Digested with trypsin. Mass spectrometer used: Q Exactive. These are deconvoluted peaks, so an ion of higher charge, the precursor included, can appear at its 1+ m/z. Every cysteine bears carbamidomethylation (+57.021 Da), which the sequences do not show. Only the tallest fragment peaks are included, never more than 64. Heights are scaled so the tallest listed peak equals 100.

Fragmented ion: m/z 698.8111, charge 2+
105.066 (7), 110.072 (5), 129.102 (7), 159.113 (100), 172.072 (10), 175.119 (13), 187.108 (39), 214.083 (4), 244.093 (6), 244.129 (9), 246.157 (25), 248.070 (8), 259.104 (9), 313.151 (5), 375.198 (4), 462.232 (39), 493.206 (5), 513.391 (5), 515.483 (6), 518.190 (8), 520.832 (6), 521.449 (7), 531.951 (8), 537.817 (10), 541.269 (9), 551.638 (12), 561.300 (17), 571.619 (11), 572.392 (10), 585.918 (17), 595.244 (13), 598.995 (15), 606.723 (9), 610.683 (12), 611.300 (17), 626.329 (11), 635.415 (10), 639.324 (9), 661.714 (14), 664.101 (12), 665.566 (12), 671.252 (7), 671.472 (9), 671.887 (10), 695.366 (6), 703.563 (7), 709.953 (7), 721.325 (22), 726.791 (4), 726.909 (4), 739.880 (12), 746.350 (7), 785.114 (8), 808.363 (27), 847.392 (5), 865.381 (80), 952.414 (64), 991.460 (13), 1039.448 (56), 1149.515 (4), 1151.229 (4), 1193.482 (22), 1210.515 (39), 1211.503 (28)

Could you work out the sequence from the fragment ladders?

The precursor appears at m/z 698.8111 with charge 2+; its neutral mass is 1395.608 Da.

y ladder, read from the C-terminal end, beginning with water plus a proton (19.018):
y1 175.119: +156.101 = R
y2 246.157: +71.038 = A
y3 375.198: +129.041 = E
y4 462.232: +87.034 = S
y5 561.300: +99.068 = V
y6 721.325: +160.025 = C(+57.02)
y7 808.363: +87.038 = S
y8 865.381: +57.018 = G
y9 952.414: +87.033 = S
y10 1039.448: +87.034 = S
y12 1210.515: +171.067 = a mass that would fit G + N
MH+ - last y ion: 186.10 = a mass that would fit S + V

b series from the N-terminal end, starting value H+ (1.007):
b2 187.108: +186.101 = a mass that would fit S + V
b3 244.129: +57.021 = G

b 244.129 plus y 1039.448 differs from the neutral mass plus two protons by 114.05 = N

What the steps support is [186.101]GNSSGSCVSEAR; they leave the rest open.

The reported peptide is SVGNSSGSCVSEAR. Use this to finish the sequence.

SV weighs 186.100, for the gap of 186.101.
Calculated mass 1395.605 Da; observed 1395.608 Da.

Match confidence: high, 99%
Annotated peaks:
ion	m/z
y1	175.119
y2	246.157
y3	375.198
y4	462.232
y5	561.300
y6	721.325
y7	808.363
y8	865.381
y9	952.414
y10	1039.448
y12	1210.515
b2	187.108
b3	244.129
y12-NH3	1193.482
a2	159.113
int(GN)	172.072
int(SC)	248.070
int(GNS)	259.104